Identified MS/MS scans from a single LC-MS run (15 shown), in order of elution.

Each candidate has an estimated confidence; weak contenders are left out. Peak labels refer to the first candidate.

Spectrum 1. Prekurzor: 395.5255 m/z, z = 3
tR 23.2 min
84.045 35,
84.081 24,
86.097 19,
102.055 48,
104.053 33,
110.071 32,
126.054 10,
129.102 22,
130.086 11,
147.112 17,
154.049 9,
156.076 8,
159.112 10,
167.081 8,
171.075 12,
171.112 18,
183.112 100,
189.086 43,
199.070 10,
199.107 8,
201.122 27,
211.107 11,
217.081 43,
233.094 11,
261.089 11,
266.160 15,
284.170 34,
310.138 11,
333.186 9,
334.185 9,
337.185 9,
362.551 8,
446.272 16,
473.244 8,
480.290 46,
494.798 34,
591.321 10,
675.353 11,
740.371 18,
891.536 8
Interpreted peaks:
147.11	y1
284.17	y2
480.29	y4
740.37	y6
129.10	y1-H2O
130.09	y1-NH3
266.16	y2-H2O
591.32	y5-H2O
211.11	b2-H2O
102.06	a1
201.12	a2
334.19	internal PVH
84.05	E-H2O immonium
84.08	K-NH3 immonium
104.05	M immonium
110.07	H immonium
Assignment: EVSEMEPVHK - 0.90
Mass error: +0.3 ppm
Backbone bonds with an ion: 4 of 9
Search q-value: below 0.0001
Protein's organism: Sparus aurata

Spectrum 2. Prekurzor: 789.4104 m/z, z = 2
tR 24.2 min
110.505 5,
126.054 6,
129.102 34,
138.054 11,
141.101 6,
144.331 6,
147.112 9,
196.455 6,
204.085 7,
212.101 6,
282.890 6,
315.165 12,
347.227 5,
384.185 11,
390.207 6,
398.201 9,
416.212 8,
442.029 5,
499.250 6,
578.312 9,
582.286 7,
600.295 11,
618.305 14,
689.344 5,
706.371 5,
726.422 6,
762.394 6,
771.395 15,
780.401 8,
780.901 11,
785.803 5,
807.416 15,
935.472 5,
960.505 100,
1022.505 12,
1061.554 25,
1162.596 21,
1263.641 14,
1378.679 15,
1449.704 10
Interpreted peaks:
390.21	y4
960.51	y10
1061.55	y11
1162.60	y12
1263.64	y13
1378.68	y14
1449.70	y15
315.17	b3
416.21	b4
618.31	b6
398.20	b4-H2O
499.25	b5-H2O
600.30	b6-H2O
780.40	prec-H2O++
780.90	prec-NH3++
Assignment: KADTTTPTTSAISAGR - 0.90
Mass error: +0.4 ppm
Backbone bonds with an ion: 7 of 15
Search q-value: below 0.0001

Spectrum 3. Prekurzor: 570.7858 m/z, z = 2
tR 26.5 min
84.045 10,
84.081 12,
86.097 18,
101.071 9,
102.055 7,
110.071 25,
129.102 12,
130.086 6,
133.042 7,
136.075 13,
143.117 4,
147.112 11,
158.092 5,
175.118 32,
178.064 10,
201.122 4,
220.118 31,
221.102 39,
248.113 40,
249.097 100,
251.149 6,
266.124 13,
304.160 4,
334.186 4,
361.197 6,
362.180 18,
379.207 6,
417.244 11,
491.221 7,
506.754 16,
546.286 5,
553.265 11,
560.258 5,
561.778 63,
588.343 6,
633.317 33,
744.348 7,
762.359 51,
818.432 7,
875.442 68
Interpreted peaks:
175.12	y1
304.16	y2
417.24	y3
546.29	y4
633.32	y5
762.36	y6
875.44	y7
506.75	y8++
266.12	b2
379.21	b3
158.09	y1-NH3
744.35	y6-H2O
248.11	b2-H2O
249.10	b2-NH3
361.20	b3-H2O
362.18	b3-NH3
491.22	b4-NH3
101.07	a1
561.78	prec-H2O++
251.15	internal HL
84.05	E-H2O immonium
86.10	L/I immonium
102.06	E immonium
110.07	H immonium
Assignment: QHLESELER - 0.99
Mass error: -0.0 ppm
Backbone bonds with an ion: 8 of 8
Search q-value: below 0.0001
Protein's organism: Sparus aurata

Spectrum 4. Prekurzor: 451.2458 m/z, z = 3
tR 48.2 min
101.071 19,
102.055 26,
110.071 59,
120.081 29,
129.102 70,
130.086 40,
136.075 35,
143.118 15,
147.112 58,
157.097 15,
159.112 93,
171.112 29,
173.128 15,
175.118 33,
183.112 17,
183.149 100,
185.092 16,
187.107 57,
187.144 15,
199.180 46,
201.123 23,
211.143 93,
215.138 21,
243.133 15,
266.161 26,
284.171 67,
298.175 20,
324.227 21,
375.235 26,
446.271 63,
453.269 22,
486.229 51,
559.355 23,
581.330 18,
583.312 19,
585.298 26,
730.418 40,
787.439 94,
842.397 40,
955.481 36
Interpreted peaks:
147.11	y1
284.17	y2
486.23	y4
585.30	y5
842.40	y7
955.48	y8
583.31	y10++
187.11	b2
129.10	y1-H2O
130.09	y1-NH3
266.16	y2-H2O
159.11	a2
298.18	internal SPL
324.23	internal PLI
453.27	internal PLIE
581.33	internal PLIEQ
101.07	Q immonium
102.06	E immonium
110.07	H immonium
Assignment: VSPLIEQVSDHK - 0.99
Mass error: +0.9 ppm
Backbone bonds with an ion: 7 of 11
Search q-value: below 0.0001
Protein's organism: Sparus aurata

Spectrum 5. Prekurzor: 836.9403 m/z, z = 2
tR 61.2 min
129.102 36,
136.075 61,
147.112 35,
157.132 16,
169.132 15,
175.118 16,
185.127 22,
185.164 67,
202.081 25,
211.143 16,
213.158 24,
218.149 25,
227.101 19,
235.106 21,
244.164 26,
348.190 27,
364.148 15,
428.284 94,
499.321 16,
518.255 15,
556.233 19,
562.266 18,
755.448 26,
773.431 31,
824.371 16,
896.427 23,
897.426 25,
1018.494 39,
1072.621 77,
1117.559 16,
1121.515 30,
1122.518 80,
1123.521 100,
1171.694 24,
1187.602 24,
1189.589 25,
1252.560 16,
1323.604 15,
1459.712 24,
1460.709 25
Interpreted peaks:
147.11	y1
244.16	y2
755.45	y6
1072.62	y9
1171.69	y10
129.10	y1-H2O
Assignment: GENSNVGFIQLNRPK - 0.90
Mass error: -1.9 ppm
Backbone bonds with an ion: 5 of 14
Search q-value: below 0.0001

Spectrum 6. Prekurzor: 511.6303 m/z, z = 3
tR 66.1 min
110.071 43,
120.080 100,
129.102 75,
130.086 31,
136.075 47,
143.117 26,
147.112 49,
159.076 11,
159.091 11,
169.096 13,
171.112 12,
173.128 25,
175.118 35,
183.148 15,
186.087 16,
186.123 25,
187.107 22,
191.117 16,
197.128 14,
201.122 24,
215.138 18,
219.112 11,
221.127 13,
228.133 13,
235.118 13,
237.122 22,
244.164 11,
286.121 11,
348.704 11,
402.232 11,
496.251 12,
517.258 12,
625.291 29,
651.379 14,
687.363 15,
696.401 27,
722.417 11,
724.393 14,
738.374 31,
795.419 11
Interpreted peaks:
147.11	y1
696.40	y6
348.70	y6++
724.39	b6
129.10	y1-H2O
130.09	y1-NH3
496.25	b4-H2O
215.14	a2
110.07	H immonium
Assignment: ELDRPLIPHTLTK - 0.90
Mass error: -2.1 ppm
Backbone bonds with an ion: 3 of 12
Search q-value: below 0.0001
Protein's organism: Sparus aurata

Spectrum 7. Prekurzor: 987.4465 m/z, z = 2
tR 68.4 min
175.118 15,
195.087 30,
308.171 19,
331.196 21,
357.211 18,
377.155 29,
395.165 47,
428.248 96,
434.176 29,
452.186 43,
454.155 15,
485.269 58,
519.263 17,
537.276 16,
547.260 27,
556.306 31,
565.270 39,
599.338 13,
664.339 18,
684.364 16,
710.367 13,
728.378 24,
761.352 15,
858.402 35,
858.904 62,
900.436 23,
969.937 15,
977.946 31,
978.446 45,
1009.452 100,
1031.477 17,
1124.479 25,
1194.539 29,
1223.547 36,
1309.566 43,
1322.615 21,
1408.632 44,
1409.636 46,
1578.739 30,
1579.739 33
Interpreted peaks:
175.12	y1
1009.45	y8
1124.48	y9
1223.55	y10
1322.62	y11
Assignment: QDGTSYVVDPTYTEENR - 0.90
Mass error: +6.8 ppm
Backbone bonds with an ion: 5 of 16
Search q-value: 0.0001
Protein's organism: Sparus aurata
Probably mixed in: EQHGIVDYMSEQAGPPSK, charge 2, m/z 986.96; its peaks: y3 331.20, b3 395.17, y4 428.25, b4 452.19, y5 485.27, y6 556.31, b5 565.27, b6 664.34, y7 684.36, y9 900.44, y10 1031.48, y11 1194.54, y12 1309.57, y13 1408.63, y15 1578.74

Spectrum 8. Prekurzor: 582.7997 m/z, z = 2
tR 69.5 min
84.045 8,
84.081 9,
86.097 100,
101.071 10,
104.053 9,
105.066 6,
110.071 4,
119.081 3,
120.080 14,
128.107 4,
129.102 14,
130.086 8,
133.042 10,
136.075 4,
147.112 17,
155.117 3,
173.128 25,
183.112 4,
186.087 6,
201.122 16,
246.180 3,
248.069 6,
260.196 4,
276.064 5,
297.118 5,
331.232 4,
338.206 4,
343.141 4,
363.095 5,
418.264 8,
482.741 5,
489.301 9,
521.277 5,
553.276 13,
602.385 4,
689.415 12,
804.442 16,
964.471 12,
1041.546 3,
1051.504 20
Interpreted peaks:
147.11	y1
260.20	y2
331.23	y3
418.26	y4
489.30	y5
602.39	y6
689.42	y7
804.44	y8
964.47	y9
482.74	y9++
1051.50	y10
201.12	b2
129.10	y1-H2O
130.09	y1-NH3
183.11	b2-H2O
343.14	b3-H2O
173.13	a2
248.07	internal SC[+57.0215]
276.06	internal C[+57.0215]D
363.10	internal SC[+57.0215]D
84.08	K-NH3 immonium
86.10	L/I immonium
133.04	C(cam) immonium
Assignment: ISC[+57.0215]DSLASALK - 0.99
Mass error: -0.7 ppm
Backbone bonds with an ion: 10 of 10
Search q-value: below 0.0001

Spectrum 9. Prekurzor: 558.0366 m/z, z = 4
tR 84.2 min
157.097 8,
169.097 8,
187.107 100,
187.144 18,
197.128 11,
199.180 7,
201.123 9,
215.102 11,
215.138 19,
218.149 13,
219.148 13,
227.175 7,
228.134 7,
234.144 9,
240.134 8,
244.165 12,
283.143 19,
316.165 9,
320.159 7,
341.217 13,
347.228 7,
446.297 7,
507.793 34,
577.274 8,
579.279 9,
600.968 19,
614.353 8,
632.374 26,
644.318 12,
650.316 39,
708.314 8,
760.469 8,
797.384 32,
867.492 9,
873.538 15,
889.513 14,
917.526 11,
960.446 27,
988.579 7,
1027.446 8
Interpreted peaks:
218.15	y2
632.37	y6
760.47	y7
889.51	y8
988.58	y9
600.97	y16+++
215.10	b2
201.12	y2-NH3
187.11	a2
316.17	internal PFA
Assignment: DVTIHDC[+57.0215]GTIEVEKPFAVAK - 0.90
Mass error: +1.2 ppm
Backbone bonds with an ion: 7 of 19
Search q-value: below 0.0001
Protein's organism: Sparus aurata

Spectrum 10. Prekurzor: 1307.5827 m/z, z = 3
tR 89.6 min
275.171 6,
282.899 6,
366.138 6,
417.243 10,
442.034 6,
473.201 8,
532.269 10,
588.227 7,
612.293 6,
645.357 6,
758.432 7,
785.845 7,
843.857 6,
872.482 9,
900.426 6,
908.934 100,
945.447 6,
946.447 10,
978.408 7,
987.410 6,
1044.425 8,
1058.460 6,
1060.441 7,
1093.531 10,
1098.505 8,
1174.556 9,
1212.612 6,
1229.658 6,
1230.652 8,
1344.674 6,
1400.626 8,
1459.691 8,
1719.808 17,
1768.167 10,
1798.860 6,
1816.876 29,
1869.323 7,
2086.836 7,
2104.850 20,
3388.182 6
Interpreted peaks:
275.17	y2
417.24	y4
532.27	y5
645.36	y6
758.43	y7
872.48	y8
1229.66	y11
1344.67	y12
1459.69	y13
1719.81	y15
1816.88	y16
908.93	y16++
612.29	b6
1098.51	b10
843.86	b15++
987.41	b18++
2104.85	b19
1212.61	y11-NH3
1798.86	y16-H2O
900.43	y16-NH3++
978.41	b18-H2O++
2086.84	b19-H2O
1044.43	b19-NH3++
473.20	internal PPYD
588.23	internal PPYDD
1230.65	y11 isotope
Assignment: SPPTTQTQEQKDDDDEGTMPPYDDQTQNLIDAAQK - 0.90
Mass error: +2.2 ppm
Backbone bonds with an ion: 15 of 34
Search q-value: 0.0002
Protein's organism: Sparus aurata

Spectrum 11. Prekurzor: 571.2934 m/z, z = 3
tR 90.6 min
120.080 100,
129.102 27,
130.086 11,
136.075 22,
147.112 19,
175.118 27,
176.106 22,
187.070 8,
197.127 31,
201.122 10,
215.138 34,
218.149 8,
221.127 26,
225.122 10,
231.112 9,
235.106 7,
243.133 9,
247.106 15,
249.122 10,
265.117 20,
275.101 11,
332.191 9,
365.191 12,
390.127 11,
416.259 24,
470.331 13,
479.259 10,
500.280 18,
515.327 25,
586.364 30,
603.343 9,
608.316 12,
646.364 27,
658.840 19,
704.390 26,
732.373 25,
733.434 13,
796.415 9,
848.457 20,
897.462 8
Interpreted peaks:
175.12	y1
500.28	y8++
608.32	y10++
658.84	y11++
732.37	y12++
249.12	b2
231.11	b2-H2O
221.13	a2
120.08	F immonium
Assignment: FTFTSEPTIEDIRR - 0.90
Mass error: +0.4 ppm
Backbone bonds with an ion: 5 of 13
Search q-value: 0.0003
Protein's organism: Sparus aurata

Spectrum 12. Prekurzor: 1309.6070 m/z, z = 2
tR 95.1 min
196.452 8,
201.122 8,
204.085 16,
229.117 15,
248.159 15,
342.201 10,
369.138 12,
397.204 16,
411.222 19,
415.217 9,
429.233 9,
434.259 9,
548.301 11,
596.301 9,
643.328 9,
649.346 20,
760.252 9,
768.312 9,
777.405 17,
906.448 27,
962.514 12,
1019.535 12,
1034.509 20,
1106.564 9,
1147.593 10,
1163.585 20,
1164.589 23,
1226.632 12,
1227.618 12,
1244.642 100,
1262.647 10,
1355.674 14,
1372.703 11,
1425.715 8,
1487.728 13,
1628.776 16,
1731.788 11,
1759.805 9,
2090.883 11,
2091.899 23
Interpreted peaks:
248.16	y2
434.26	y4
548.30	y5
649.35	y6
777.41	y7
906.45	y8
1034.51	y9
1147.59	y10
1244.64	y11
1372.70	y12
1487.73	y13
1731.79	y15
2090.88	y18
229.12	b2
342.20	b3
429.23	b4
643.33	b6
1226.63	y11-H2O
1227.62	y11-NH3
1355.67	y12-NH3
411.22	b4-H2O
201.12	a2
415.22	internal DLSV
596.30	internal PLQEQ
2091.90	y18 isotope
Assignment: LDLSVDDEDEDQPLQEQTNSVTK - 0.99
Mass error: +4.4 ppm
Backbone bonds with an ion: 17 of 22
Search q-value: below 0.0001
Protein's organism: Sparus aurata

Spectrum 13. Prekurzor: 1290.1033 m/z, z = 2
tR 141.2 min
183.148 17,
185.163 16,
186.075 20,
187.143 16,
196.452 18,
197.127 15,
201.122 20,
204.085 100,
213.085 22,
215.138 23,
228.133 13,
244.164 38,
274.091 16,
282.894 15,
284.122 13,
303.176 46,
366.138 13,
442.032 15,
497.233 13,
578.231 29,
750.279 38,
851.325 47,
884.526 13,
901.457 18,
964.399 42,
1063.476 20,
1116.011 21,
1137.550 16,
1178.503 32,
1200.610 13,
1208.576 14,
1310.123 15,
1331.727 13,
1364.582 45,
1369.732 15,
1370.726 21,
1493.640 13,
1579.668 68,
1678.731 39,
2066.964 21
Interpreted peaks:
303.18	y2
578.23	y4
750.28	y6
851.33	y7
1063.48	y9
1178.50	y10
1364.58	y11
1579.67	y13
1678.73	y14
901.46	b9
185.16	a2
187.14	internal LT-CO
197.13	internal LT-H2O
215.14	internal LT
228.13	internal NI
Assignment: LVSASTDNIVSQWDVLTGDC[+57.0215]DQR - 0.90
Mass error: -1.9 ppm
Backbone bonds with an ion: 9 of 22
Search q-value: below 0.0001
Protein's organism: Sparus aurata

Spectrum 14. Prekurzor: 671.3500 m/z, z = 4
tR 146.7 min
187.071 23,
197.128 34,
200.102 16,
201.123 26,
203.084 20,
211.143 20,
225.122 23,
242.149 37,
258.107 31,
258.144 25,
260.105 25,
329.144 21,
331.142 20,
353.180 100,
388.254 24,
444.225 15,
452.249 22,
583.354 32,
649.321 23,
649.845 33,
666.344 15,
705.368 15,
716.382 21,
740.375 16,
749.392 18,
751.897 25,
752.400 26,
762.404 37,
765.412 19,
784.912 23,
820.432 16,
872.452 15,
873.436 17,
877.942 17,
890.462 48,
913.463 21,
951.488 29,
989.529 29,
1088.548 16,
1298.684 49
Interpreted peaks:
388.25	y3
666.34	y5
765.41	y6
951.49	y7
1088.55	y8
1298.68	y10
649.85	y10++
749.39	y12++
784.91	y13++
820.43	y14++
877.94	y15++
913.46	y16++
203.08	b2
260.11	b3
331.14	b4
444.23	b5
258.14	y2-NH3
649.32	y5-NH3
705.37	y11-NH3++
740.38	b9-H2O
187.07	internal AD
200.10	internal AQ
211.14	internal PL
242.15	internal LQ
258.11	internal ADA
329.14	internal ADAA
Assignment: AMGAIVGSAVADAAAQPLHWVYDLQK - 0.99
Mass error: +2.7 ppm
Backbone bonds with an ion: 15 of 25
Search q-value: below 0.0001
Protein's organism: Sparus aurata

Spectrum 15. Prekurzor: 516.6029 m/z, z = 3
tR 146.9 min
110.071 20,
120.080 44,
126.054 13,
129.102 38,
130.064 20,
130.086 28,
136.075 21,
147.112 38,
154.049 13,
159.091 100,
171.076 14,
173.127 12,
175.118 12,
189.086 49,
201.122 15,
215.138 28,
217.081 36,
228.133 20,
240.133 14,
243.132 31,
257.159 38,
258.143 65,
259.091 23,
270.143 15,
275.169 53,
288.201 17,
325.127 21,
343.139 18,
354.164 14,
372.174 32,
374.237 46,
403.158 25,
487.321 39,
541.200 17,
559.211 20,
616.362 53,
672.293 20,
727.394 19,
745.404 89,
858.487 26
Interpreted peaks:
147.11	y1
275.17	y2
374.24	y3
487.32	y4
616.36	y5
745.40	y6
858.49	y7
217.08	b2
403.16	b3
129.10	y1-H2O
130.09	y1-NH3
257.16	y2-H2O
258.14	y2-NH3
727.39	y6-H2O
559.21	b5-H2O
672.29	b6-H2O
189.09	a2
173.13	internal SL-CO
201.12	internal SL
215.14	internal LE-CO
228.13	internal VQ
243.13	internal LE
259.09	internal EE
354.16	internal LEE-H2O
372.17	internal LEE
159.09	W immonium
Assignment: SEWSSLLEELVQK - 0.99
Mass error: -0.7 ppm
Backbone bonds with an ion: 9 of 12
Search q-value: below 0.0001
Protein's organism: Sparus aurata

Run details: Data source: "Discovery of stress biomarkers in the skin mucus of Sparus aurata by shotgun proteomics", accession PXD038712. organism=Sparus aurata. Sample details: material: skin mucus; treatment: hypoxia. Cleavage enzyme: trypsin. Instrument used: Q Exactive.